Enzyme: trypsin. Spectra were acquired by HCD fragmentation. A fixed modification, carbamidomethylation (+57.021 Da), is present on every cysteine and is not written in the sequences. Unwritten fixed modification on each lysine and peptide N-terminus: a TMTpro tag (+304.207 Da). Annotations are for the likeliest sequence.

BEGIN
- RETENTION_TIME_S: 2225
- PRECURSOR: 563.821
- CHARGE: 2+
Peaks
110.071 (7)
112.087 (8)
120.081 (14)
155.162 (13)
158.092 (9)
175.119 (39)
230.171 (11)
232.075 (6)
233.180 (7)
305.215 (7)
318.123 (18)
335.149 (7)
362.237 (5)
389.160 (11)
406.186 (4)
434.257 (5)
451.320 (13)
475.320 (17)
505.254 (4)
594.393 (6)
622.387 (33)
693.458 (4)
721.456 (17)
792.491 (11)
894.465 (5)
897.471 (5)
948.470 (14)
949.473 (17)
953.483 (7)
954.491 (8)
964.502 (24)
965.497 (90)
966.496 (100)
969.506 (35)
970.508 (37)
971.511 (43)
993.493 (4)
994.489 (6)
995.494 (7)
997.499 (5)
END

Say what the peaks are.
112.087: immonium R-17 | 120.081: immonium F | 158.092: y1-17 | 175.119: y1 | 305.215: intact tag | 318.123: y2-17 | 335.149: y2 | 362.237: b1 | 389.160: y3-17 | 406.186: y3 | 475.320: b2 | 505.254: y4 | 594.393: a3 | 622.387: b3 | 693.458: a4 | 721.456: b4 | 792.491: b5

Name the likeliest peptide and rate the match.
GLFVACR (confidence 99%)

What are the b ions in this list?
b1, b2, b3, b4 and b5.

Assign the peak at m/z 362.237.
mz=362.237; ion=b1; description=the first residue (G), charge 1+